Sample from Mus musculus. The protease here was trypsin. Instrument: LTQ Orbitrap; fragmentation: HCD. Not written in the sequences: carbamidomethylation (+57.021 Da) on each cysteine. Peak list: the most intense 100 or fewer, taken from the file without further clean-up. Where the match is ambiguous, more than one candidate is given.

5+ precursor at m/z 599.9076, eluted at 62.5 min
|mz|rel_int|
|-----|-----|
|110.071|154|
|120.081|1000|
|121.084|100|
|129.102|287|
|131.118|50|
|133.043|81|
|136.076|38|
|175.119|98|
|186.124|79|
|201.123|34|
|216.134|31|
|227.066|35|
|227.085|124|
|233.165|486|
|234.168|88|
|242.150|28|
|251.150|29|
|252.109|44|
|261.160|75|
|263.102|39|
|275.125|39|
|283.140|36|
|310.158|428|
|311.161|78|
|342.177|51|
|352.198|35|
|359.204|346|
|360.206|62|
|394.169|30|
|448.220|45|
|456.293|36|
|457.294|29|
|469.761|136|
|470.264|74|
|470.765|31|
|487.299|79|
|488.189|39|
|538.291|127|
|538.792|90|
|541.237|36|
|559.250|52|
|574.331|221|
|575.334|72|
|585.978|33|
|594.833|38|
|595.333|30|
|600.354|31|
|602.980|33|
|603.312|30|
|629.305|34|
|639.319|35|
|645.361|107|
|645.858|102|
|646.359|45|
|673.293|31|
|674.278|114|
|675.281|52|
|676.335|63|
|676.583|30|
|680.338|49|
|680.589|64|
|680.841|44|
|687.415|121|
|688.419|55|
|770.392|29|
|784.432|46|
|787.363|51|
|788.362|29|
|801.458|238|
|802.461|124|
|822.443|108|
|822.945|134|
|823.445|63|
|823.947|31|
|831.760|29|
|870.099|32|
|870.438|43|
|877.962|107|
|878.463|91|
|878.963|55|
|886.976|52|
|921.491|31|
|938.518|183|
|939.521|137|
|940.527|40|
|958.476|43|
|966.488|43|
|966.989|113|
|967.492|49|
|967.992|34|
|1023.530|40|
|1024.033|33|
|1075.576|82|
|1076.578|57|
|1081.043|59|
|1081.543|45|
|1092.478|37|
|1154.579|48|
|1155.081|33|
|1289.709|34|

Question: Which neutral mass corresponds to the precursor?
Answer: 2994.502 Da, where the mass equals 5 times (m/z − 1.00728).

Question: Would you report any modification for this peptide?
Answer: Yes, the peptide carries biotinylation on K12.

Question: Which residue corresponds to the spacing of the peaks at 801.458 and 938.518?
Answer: The two peaks differ by 137.060; this matches histidine (H), residue mass 137.059.

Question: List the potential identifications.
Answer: FLQDGKFDLCQK[Biotin]TLHHNLSKPSR (prob. 0.90)

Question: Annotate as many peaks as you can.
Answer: imm(H) 110.071, imm(F) 120.081, imm(F) M+1 121.084, imm(C(cam)) 133.043, y1 175.119, GK internal 186.124, LS internal 201.123, SK internal 216.134, a2 233.165, a2 M+1 234.168, LQ internal 242.150, LH internal 251.150, HN internal 252.109, b2 261.160, FD internal 263.102, HH internal 275.125, y3-17 342.177, TLH internal 352.198, y3 359.204, y3 M+1 360.206, DGKF internal 448.220, y8(2+) 469.761, y8(2+) M+1 470.264, y8(2+) M+2 470.765, y4 487.299, y9(2+) 538.291, y9(2+) M+1 538.792, y5 574.331, y5 M+1 575.334, y10(2+) 594.833, y10(2+) M+1 595.333, y11(2+) 645.361, y11(2+) M+1 645.858, y11(2+) M+2 646.359, y6 687.415, y6 M+1 688.419, y7-17 784.432, y7 801.458, y7 M+1 802.461, y12(2+) 822.443, y12(2+) M+1 822.945, y12(2+) M+2 823.445, y12(2+) M+3 823.947, y13-17(2+) 877.962, y13-17(2+) M+1 878.463, y13-17(2+) M+2 878.963, y8-17 921.491, y8 938.518, y8 M+1 939.521, y8 M+2 940.527, y14(2+) 966.488, y9 1075.576, y9 M+1 1076.578, y11 1289.709

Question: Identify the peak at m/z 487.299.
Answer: The ion y4 accounts for m/z 487.299: the last 4 residues (KPSR), charge 1+.